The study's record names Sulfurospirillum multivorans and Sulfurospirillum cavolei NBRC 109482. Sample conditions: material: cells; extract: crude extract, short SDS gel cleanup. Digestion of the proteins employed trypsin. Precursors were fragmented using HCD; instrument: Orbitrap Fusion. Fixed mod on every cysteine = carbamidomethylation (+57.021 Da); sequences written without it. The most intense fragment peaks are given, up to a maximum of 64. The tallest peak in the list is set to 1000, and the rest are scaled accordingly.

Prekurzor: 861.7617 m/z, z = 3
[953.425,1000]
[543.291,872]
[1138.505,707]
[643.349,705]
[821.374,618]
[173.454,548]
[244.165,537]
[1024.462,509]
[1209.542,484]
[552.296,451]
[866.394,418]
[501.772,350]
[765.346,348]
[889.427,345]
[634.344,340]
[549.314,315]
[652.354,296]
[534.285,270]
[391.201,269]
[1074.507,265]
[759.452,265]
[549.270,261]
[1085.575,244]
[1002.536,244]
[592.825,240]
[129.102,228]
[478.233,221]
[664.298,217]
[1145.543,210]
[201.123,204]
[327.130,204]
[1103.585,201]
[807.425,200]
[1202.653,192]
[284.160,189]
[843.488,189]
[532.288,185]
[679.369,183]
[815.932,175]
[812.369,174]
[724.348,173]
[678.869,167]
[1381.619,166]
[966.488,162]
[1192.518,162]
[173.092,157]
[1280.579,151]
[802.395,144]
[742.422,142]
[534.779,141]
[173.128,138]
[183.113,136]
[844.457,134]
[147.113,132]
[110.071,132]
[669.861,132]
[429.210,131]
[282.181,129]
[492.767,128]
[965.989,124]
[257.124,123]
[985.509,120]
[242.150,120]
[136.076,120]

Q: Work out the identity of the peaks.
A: 147.11 y1 +K; 244.17 y2 +P; 391.20 y3 +M[Oxidation]; 478.23 y4 +S; 549.27 y5 +A; 664.30 y6 +D; 765.35 y7 +T; 866.39 y8 +T; 953.43 y9 +S; 1024.46 y10 +A; 1138.51 y11 +N; 1209.54 y12 +A; 1280.58 y13 +A; 1381.62 y14 +T; 242.15 b2 +QI; 549.31 b5 +VHA; 759.45 b7 +PI; 1002.54 b9 +NE; 501.77 b9++; 1103.59 b10 +T; 552.30 b10++; 1202.65 b11 +V; 652.35 b12++ +T; 815.93 b16++; 129.10 y1-H2O; 802.40 y8-CH4SO; 889.43 y9-CH4SO; 1074.51 y11-CH4SO; 1145.54 y12-CH4SO; 1192.52 y12-NH3; 532.29 b5-NH3; 742.42 b7-NH3; 985.51 b9-NH3; 492.77 b9-H2O++; 1085.58 b10-H2O; 543.29 b10-H2O++; 592.83 b11-H2O++; 643.35 b12-H2O++; 678.87 b13-H2O++; 807.43 b16-NH3++; 173.09 TA internal; 173.13 TV-CO internal; 183.11 TV-H2O internal; 201.12 TV internal; 257.12 AAN internal; 282.18 API internal; 110.07 imm(H); 679.37 b13-H2O++ iso1

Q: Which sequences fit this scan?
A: QIVHAPINETVTAANASTTDASM[Oxidation]PK
How sure: near certain, 99%
Other candidates: none found

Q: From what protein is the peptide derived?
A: HTH domain-containing protein (SMUL_0142, A0AA86AJ05, Sulfurospirillum multivorans), residues 126 to 150.